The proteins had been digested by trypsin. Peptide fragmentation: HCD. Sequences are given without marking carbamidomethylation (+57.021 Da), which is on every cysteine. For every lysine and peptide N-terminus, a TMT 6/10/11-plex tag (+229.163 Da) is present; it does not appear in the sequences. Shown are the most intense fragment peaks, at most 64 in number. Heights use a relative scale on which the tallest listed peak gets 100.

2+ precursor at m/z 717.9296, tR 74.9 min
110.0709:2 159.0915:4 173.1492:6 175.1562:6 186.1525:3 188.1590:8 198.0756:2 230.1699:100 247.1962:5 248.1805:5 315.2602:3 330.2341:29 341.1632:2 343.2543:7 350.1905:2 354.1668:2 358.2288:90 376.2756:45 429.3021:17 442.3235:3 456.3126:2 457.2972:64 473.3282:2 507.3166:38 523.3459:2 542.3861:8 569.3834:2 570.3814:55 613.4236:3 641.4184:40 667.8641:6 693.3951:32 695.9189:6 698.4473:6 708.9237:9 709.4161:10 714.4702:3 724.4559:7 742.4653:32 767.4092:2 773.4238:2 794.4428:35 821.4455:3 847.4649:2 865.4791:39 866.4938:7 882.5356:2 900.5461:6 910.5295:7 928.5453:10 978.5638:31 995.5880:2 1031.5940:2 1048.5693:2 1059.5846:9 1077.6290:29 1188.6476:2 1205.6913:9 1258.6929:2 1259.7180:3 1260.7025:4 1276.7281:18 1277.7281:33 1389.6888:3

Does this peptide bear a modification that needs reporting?
No modification to report.

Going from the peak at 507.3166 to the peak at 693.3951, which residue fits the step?
Delta = 186.0785; match: tryptophan (W) (residue mass 186.0793).

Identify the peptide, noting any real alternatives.
QVLATWMK
Certainty: 99%
Next best: none found

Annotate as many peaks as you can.
* 159.0915 = imm. W
* 230.1699 = whole tag
* 330.2341 = a1
* 358.2288 = b1
* 376.2756 = y1
* 429.3021 = a2
* 457.2972 = b2
* 507.3166 = y2
* 542.3861 = a3
* 570.3814 = b3
* 613.4236 = a4
* 641.4184 = b4
* 693.3951 = y3
* 708.9237 = precursor-H2O^2+
* 709.4161 = precursor-NH3^2+
* 714.4702 = a5
* 724.4559 = b5-H2O
* 742.4653 = b5
* 794.4428 = y4
* 847.4649 = y5-H2O
* 865.4791 = y5
* 900.5461 = a6
* 910.5295 = b6-H2O
* 928.5453 = b6
* 978.5638 = y6
* 1031.5940 = a7
* 1059.5846 = b7
* 1077.6290 = y7

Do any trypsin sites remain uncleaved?
None were missed.

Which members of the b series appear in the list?
b1, b2, b3, b4, b5, b6 and b7.

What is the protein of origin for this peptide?
5'-nucleotidase domain containing 2 (Nt5dc2, A0A2I3BR81, Mus musculus), residues 454 to 461.